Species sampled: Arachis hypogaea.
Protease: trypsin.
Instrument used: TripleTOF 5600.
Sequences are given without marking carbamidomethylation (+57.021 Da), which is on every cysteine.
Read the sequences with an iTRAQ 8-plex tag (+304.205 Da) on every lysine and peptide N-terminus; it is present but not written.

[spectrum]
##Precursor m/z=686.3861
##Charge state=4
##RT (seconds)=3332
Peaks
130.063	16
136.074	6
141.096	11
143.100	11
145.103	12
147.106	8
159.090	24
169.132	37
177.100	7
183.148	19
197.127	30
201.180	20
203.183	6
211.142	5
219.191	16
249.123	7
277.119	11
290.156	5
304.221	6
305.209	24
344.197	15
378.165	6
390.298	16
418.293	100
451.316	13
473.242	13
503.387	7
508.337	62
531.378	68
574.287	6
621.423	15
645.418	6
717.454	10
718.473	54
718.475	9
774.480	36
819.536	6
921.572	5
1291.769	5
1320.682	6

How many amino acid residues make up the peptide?
20 residues in total.

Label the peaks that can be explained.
{"y1 +K": 451.316, "y2 +G": 508.337, "y3 +I": 621.423, "y4 +P": 718.475, "y9": 1291.769, "b1 +I": 418.293, "b2 +I": 531.378, "b3 +W": 717.454, "b4 +G": 774.480, "b10-H2O": 1320.682, "a1": 390.298, "a2": 503.387, "int(PV-CO)": 169.132, "int(IP-CO)": 183.148, "int(PV)": 197.127, "int(IP)": 211.142, "int(FE-CO)": 249.123, "int(FE)": 277.119, "int(PVF)": 344.197, "int(FET)": 378.165, "int(PVFET)": 574.287, "W immonium": 159.090, "cleaved tag": 305.209}

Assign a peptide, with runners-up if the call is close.
IIWGFGDGSTIPVFETPIGK - 99%

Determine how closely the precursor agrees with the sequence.
m/z (calc) = 686.3886; error = -3.7 ppm.

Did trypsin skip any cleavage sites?
None.

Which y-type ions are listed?
y1, y2, y3, y4 and y9.

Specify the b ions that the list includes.
b1, b2, b3 and b4.